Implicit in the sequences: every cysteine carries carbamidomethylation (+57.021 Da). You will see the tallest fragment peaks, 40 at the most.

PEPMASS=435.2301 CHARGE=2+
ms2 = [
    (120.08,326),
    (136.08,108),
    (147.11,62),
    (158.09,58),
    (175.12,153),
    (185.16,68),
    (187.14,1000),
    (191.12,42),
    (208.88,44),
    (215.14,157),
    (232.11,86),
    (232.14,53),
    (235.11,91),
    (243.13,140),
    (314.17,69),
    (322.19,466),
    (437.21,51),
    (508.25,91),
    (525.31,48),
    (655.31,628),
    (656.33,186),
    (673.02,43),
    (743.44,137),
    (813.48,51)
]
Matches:
  TLFADFR - very high, 99%
Modifications: none
Monoisotopic mass: 868.4443 Da
Mass error: +1.5 ppm
Share of listed intensity explained: 70%
Backbone bonds with an ion: 5 of 6
Protein: Type VI secretion system protein TssA (CELE_T06D4.1, O16649)
Organism: Caenorhabditis elegans
Observed mass: 868.446 Da
Order not fixed by the main ion series: T1-L2
Peak identities: y1 (175.12) | y2 (322.19) | y3 (437.21) | y4 (508.25) | y5 (655.31) | b2 (215.14) | y1-NH3 (158.09) | a2 (187.14) | imm. F (120.08)

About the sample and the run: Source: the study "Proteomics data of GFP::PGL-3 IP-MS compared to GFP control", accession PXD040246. Organism: Caenorhabditis elegans. Recorded for this sample: material: embryos; treatment: heat stress (26 °C); extract: GFP-Trap immunoprecipitation. Digestion enzyme: trypsin. Mass spectrometer: Orbitrap Exploris 480. Fragmentation method: HCD.